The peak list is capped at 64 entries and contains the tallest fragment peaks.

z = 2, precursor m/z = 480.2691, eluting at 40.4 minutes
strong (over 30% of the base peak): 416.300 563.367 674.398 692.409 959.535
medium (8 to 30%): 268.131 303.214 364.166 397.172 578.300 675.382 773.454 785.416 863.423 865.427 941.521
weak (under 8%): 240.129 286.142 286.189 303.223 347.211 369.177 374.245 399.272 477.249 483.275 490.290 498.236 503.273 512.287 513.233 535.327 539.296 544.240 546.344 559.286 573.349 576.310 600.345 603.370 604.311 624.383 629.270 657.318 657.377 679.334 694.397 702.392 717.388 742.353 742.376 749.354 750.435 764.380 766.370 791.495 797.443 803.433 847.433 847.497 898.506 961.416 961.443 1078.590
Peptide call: [-17.0265]-QGVEFLKR
Certainty: 0.99
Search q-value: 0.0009
Residues the ladder does not order: Q1-V3
Matched peaks:
y2: 303.214
y3: 416.300
y4: 563.367
y5: 692.409
b3: 268.131
b4: 397.172
b5: 544.240
b6: 657.318
b7: 785.416
y2-NH3: 286.189
y3-NH3: 399.272
y4-NH3: 546.344
y5-H2O: 674.398
y5-NH3: 675.382
a4: 369.177
precursor: 959.535
int. GVE: 286.142

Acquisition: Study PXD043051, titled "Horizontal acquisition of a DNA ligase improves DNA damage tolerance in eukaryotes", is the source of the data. The origin of the sample is Adineta vaga. Conditions of this sample: material: whole animal soluble protein extract. Digestion protease: trypsin. MS instrument: timsTOF Pro.